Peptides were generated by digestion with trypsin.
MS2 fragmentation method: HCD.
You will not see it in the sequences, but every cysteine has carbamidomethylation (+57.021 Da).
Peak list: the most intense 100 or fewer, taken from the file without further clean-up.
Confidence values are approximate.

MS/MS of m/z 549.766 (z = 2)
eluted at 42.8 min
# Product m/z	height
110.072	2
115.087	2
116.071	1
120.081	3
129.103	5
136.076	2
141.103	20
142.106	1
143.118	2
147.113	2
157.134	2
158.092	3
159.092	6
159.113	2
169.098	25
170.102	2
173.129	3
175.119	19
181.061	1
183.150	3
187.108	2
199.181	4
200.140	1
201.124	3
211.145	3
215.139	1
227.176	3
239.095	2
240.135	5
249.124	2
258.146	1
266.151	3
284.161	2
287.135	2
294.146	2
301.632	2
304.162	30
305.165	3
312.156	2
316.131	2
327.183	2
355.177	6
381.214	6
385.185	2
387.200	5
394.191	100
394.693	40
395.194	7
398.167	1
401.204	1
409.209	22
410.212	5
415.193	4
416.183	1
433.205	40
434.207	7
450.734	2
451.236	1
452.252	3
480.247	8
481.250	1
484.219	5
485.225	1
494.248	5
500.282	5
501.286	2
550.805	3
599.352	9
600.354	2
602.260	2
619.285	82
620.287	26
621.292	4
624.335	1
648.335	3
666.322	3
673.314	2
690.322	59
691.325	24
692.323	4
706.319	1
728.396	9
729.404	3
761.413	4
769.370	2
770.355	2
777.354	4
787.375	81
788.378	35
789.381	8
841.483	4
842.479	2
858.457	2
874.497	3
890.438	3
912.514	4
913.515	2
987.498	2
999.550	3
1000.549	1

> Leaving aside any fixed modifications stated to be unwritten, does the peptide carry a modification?
Yes, it is modified: cyclisation to pyroglutamate on the N-terminus.

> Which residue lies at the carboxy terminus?
Arginine [R].

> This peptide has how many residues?
9 residues in total.

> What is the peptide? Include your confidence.
[Gln->pyro-Glu]-QSLPAWEER - very high

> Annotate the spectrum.
175.119 -> y1, 304.162 -> y2, 433.205 -> y3, 619.285 -> y4, 690.322 -> y5, 787.375 -> y6, 394.191 -> y6^2, 450.734 -> y7^2, 987.498 -> y8, 494.248 -> y8^2, 312.156 -> b3, 409.209 -> b4, 480.247 -> b5, 666.322 -> b6, 158.092 -> y1-NH3, 287.135 -> y2-NH3, 415.193 -> y3-H2O, 416.183 -> y3-NH3, 602.260 -> y4-NH3, 301.632 -> y4-NH3^2, 769.370 -> y6-H2O, 770.355 -> y6-NH3, 385.185 -> y6-H2O^2, 181.061 -> b2-H2O, 294.146 -> b3-H2O, 777.354 -> b7-H2O, 284.161 -> a3, 381.214 -> a4, 452.252 -> a5, 141.103 -> int. PA-CO, 169.098 -> int. PA, 173.129 -> int. SL-CO, 183.150 -> int. LP-CO, 201.124 -> int. SL, 211.145 -> int. LP, 316.131 -> int. WE, 355.177 -> int. PAW, 484.219 -> int. PAWE, 159.092 -> immonium W, 142.106 -> int. PA-CO iso1, 170.102 -> int. PA iso1, 305.165 -> y2 iso1, 394.693 -> y6^2 iso1, 395.194 -> y6^2 iso2, 410.212 -> b4 iso1, 434.207 -> y3 iso1, 451.236 -> y7^2 iso1, 481.250 -> b5 iso1, 485.225 -> int. PAWE iso1, 620.287 -> y4 iso1, 621.292 -> y4 iso2, 691.325 -> y5 iso1, 692.323 -> y5 iso2, 788.378 -> y6 iso1, 789.381 -> y6 iso2

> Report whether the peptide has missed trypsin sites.
The peptide contains none.

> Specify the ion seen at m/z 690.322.
The annotation at m/z 690.322 is y5, which stands for the last 5 residues (AWEER), charge 1+.